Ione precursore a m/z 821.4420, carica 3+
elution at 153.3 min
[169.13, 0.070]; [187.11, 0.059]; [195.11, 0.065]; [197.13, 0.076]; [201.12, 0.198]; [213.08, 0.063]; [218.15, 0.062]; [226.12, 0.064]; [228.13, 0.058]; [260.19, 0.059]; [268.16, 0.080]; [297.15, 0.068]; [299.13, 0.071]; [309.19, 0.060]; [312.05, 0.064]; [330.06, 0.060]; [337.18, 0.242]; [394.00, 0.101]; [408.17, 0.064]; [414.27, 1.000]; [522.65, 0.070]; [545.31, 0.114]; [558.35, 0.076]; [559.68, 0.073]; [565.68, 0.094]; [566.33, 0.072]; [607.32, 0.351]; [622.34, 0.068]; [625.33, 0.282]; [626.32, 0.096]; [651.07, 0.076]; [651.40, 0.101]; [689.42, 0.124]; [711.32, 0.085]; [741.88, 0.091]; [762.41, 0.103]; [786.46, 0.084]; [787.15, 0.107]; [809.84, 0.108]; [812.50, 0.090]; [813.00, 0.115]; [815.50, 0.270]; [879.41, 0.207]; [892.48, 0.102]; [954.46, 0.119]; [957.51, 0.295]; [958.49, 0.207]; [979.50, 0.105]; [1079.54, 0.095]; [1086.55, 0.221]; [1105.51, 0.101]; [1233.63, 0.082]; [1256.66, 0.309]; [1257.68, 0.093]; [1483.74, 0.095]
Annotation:
169.13  internal VP-CO
187.11  internal SV
197.13  internal VP
201.12  internal TV
228.13  a3
260.19  y2
268.16  internal PGI
337.18  y6(2+)
414.27  y4
545.31  y5
607.32  b8-H2O
625.33  b8
786.46  y7
892.48  b11
957.51  y9
979.50  b12
1086.55  y10
1256.66  y12
Call: GPTVGGGVPGISVQGLEGNLQMPGIK
Estimated confidence: probable
Alternatives: none close
Modified residues: none; Formula: C107H180N30O34S; Calculated monoisotopic mass: 2461.2999 Da; Precursor error: +1.7 ppm; Intensity explained: 51%; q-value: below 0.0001; Protein's organism: Macaca mulatta; Stretches of unproven order: G1-V8, P9-I11, V13-Q14, G15-L16, G18-N19, P23-G24, I25-K26

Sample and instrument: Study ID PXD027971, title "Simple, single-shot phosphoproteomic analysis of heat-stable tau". Species listed for the study: Macaca mulatta and Rattus norvegicus. Recorded for this sample: material: dorsolateral prefrontal cortex; time: 28.6 years of age; age group: aged; extract: heat-stable fraction, total lysate (unenriched). Digestion was done with trypsin. Analysis was carried out on Q Exactive.